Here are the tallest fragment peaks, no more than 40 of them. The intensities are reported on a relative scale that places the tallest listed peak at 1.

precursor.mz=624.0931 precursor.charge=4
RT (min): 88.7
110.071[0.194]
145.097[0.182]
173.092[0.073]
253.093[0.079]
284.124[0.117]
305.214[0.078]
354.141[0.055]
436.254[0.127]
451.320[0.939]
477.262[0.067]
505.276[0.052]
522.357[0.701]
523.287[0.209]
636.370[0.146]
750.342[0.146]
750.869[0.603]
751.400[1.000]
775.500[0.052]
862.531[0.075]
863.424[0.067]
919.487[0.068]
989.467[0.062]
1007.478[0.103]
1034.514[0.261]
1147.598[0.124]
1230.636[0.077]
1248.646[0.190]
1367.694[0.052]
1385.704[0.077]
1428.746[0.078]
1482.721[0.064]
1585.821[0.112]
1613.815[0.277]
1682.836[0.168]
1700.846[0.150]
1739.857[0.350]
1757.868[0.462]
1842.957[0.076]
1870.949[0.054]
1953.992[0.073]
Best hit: (tmtpro)-MSLDPADLTHDISGLTAK(tmtpro)
How sure: 0.99
Calculated mass: 2492.3442 Da
Error: -0.4 ppm
Bonds covered: 16 of 17
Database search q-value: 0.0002
Source protein: Neudesin (Nenf, Q6IUR5)
Residues: 102-119
Measured neutral mass: 2492.343 Da
Fragment assignments:
ion	m/z
H immonium	110.071
int TA-CO	145.097
int TA	173.092
int HD	253.093
int DPA	284.124
cleaved tag	305.214
int THD	354.141
b1	436.254
y1	451.320
b2-H2O	505.276
y2	522.357
b2	523.287
b3	636.370
b11^2	750.869
b4	751.400
y5-H2O	775.500
y6-H2O	862.531
b6	919.487
b7	1034.514
b8	1147.598
b9-H2O	1230.636
b9	1248.646
b10-H2O	1367.694
b10	1385.704
b11-H2O	1482.721
a12	1585.821
b12	1613.815
b13-H2O	1682.836
b13	1700.846
b14-H2O	1739.857
b14	1757.868
a15	1842.957
b15	1870.949
b16-H2O	1953.992

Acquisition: Organism: Rattus norvegicus. Recorded for this sample: material: hippocampus; time: aged (70 weeks old at start); tmt mix: ethanol gavage and water gavage rats; fraction: 17. The digesting enzyme was trypsin. Acquisition instrument: Q Exactive HF.